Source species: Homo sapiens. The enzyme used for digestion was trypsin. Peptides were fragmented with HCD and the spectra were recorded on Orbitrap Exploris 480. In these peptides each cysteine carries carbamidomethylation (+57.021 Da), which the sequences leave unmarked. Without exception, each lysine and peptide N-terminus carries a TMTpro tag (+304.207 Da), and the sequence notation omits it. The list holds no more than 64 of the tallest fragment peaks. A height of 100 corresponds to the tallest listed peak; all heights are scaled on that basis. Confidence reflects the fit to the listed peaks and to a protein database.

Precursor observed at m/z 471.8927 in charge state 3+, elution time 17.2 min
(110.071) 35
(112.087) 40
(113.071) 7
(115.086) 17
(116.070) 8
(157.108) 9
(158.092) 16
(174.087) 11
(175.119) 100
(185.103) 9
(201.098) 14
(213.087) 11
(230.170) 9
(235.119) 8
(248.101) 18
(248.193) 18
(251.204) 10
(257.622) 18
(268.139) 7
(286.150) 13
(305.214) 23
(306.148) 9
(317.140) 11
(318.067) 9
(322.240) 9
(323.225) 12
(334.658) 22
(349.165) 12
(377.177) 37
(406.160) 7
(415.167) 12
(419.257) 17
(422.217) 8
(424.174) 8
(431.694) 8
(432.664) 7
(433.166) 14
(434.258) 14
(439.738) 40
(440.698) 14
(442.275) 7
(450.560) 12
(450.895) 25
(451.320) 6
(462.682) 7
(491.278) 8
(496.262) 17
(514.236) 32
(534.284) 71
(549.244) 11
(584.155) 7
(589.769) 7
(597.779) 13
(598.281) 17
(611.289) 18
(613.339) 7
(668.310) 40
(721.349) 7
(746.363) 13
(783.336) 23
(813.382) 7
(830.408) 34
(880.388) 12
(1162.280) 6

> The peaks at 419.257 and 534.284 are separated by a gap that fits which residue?
Spacing 115.027 -> aspartate (D), residue mass 115.027.

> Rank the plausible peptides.
NDPDGPHSDR
Confidence: 0.99

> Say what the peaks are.
| m/z | ion |
|---|---|
| 110.071 | immonium H |
| 112.087 | immonium R-NH3 |
| 157.108 | y1-H2O |
| 158.092 | y1-NH3 |
| 175.119 | y1 |
| 213.087 | internal-DP |
| 235.119 | internal-PH |
| 257.622 | y4^2 |
| 305.214 | whole tag |
| 306.148 | y5^2 |
| 334.658 | y6^2 |
| 377.177 | y3 |
| 419.257 | b1 |
| 431.694 | y8-H2O^2 |
| 440.698 | y8^2 |
| 514.236 | y4 |
| 534.284 | b2 |
| 611.289 | y5 |
| 668.310 | y6 |
| 746.363 | b4 |
| 783.336 | y7 |
| 880.388 | y8 |

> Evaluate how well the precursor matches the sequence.
Taking 471.8941 as the calculated m/z, the error equals -3.0 ppm.